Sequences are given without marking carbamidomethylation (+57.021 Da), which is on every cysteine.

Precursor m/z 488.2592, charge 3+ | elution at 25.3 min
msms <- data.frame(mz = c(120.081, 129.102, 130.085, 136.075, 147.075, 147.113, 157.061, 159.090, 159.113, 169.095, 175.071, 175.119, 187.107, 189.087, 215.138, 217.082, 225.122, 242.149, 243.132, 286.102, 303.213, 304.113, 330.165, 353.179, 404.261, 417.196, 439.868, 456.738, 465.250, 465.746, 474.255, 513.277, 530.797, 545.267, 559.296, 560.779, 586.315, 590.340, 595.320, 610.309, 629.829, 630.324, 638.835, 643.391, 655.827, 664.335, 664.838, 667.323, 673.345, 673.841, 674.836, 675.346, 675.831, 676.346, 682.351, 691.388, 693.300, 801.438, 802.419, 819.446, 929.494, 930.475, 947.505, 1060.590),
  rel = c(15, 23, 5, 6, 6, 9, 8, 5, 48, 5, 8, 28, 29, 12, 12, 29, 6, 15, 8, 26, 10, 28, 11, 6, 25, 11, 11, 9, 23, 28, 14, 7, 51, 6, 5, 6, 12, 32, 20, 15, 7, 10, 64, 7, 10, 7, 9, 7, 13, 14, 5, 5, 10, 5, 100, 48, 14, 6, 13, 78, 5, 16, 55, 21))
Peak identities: 147.075 -> int SS-CO, 157.061 -> int SS-H2O, 159.090 -> imm. W, 159.113 -> a(2), 169.095 -> b(2)-H2O, 175.071 -> int SS, 175.119 -> y(1), 187.107 -> b(2), 189.087 -> int SE-CO, 215.138 -> int EL-CO, 217.082 -> int SE, 225.122 -> int EL-H2O, 242.149 -> int LQ, 243.132 -> int EL, 286.102 -> int SSE-H2O, 303.213 -> y(2), 304.113 -> int SSE, 330.165 -> int SEL, 404.261 -> y(3), 417.196 -> int SSEL, 465.250 -> y(7)-H2O 2+, 465.746 -> y(7)-NH3 2+, 474.255 -> y(7) 2+, 530.797 -> y(8) 2+, 586.315 -> y(9)-H2O 2+, 590.340 -> y(4), 595.320 -> y(9) 2+, 629.829 -> y(10)-H2O 2+, 630.324 -> y(10)-NH3 2+, 638.835 -> y(10) 2+, 673.345 -> y(11)-H2O 2+, 673.841 -> y(11)-NH3 2+, 682.351 -> y(11) 2+, 691.388 -> y(5), 801.438 -> y(6)-H2O, 802.419 -> y(6)-NH3, 819.446 -> y(6), 929.494 -> y(7)-H2O, 930.475 -> y(7)-NH3, 947.505 -> y(7), 1060.590 -> y(8)
Assignment: VSSELQQTWTKR
Confidence in the match: 0.99
PTMs: none | Theoretical neutral mass: 1461.7576 Da

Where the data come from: Experimental condition: run type: standard. The data were collected using HCD fragmentation. The peptides are synthetic standards.